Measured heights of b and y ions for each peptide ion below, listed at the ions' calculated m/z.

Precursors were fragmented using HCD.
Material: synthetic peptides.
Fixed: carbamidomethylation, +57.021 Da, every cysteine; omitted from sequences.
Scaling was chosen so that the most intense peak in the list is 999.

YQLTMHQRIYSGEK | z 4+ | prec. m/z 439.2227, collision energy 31
147.113 500 y1
276.155 59 y2
292.129 235 b2
333.177 103 y3
373.196 147 y9³⁺
405.213 29 b3
416.877 88 y10³⁺
420.209 162 y4
426.732 103 y7²⁺
450.559 206 y11³⁺
488.254 279 y12³⁺
490.762 455 y8²⁺
506.261 29 b4
529.764 15 b8²⁺
559.291 999 y9²⁺
583.272 103 y5
586.306 44 b9²⁺
624.811 617 y10²⁺
667.837 59 b10²⁺
675.335 881 y11²⁺
696.356 59 y6
731.877 73 y12²⁺
852.457 59 y7
980.516 73 y8
1117.575 44 y9

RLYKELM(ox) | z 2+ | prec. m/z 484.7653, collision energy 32
166.053 999 y1
270.192 50 b2
279.137 340 y2
281.179 30 b4²⁺
345.700 250 b5²⁺
402.242 519 b6²⁺
433.256 250 b3
536.275 40 y4
561.351 500 b4
690.393 959 b5
699.338 30 y5
803.477 380 b6

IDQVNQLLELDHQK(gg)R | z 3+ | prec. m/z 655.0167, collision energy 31
175.119 50 y1
229.118 210 b2
341.691 40 y4²⁺
357.177 330 b3
417.257 60 y2
455.746 60 y6²⁺
456.245 70 b4
520.268 100 y7²⁺
545.315 130 y3
576.810 300 y8²⁺
633.352 340 y9²⁺
682.374 260 y4
697.381 230 y10²⁺
698.347 50 b6
754.402 999 y11²⁺
797.401 240 y5
803.937 539 y12²⁺
867.966 290 y13²⁺
910.485 230 y6
925.479 849 y14²⁺
1039.528 310 y7
1152.612 220 y8
1265.696 100 y9

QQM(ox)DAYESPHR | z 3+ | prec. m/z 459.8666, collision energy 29
156.593 50 y2²⁺
175.119 280 y1
205.119 320 y3²⁺
248.635 240 y4²⁺
257.124 40 b2
312.178 170 y2
313.156 40 y5²⁺
394.688 180 y6²⁺
404.160 10 b3
409.231 989 y3
430.206 60 y7²⁺
487.720 60 y8²⁺
496.263 999 y4
519.187 110 b4
561.238 40 y9²⁺
590.224 280 b5
625.305 759 y5
753.287 70 b6
788.369 240 y6
859.406 60 y7
974.433 40 y8